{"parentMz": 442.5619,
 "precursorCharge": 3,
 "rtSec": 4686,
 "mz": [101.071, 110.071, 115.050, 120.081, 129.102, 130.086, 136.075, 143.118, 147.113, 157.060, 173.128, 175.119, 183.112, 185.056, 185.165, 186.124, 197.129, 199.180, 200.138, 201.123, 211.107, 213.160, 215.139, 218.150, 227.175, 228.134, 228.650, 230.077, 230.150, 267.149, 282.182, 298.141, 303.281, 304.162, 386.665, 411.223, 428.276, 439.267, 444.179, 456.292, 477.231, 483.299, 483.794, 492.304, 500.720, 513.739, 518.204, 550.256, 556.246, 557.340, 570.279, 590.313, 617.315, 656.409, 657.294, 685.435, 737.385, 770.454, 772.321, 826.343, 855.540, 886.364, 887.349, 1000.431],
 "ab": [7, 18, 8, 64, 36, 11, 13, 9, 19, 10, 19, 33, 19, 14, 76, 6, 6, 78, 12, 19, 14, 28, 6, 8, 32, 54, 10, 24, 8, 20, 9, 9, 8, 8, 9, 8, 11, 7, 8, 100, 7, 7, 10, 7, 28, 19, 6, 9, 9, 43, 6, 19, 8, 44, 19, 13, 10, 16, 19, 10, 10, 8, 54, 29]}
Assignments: 175.12: y1 +R, 304.16: y2 +E, 556.25: y4 +N(deam)H, 657.29: y5 +T, 772.32: y6 +D, 386.67: y6^2+, 887.35: y7 +D, 444.18: y7^2+, 1000.43: y8 +L, 500.72: y8^2+, 550.26: y9^2+ +V, 227.18: b2 +IL, 199.18: a2, 110.07: imm H
Possible identities:
- ILVLDDTN(deam)HER | 98%
Mods: deamidation on N8; Formula: C56H92N16O21; Calculated mass: 1324.6623 Da; Matched intensity: 28%; Protein match: 2',3'-cyclic-nucleotide 3'-phosphodiesterase (CNP, P09543); Precursor neutral mass: 1324.664 Da; Order not fixed by the main ion series: N8-H9

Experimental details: Biological source: Homo sapiens. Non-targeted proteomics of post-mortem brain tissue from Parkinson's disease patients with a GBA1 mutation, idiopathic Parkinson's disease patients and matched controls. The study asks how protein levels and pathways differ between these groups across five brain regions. Conditions of this sample: material: brain tissue; clinical group: control. The peptides come from proteins digested with trypsin. Run on Q Exactive HF, fragmented with HCD.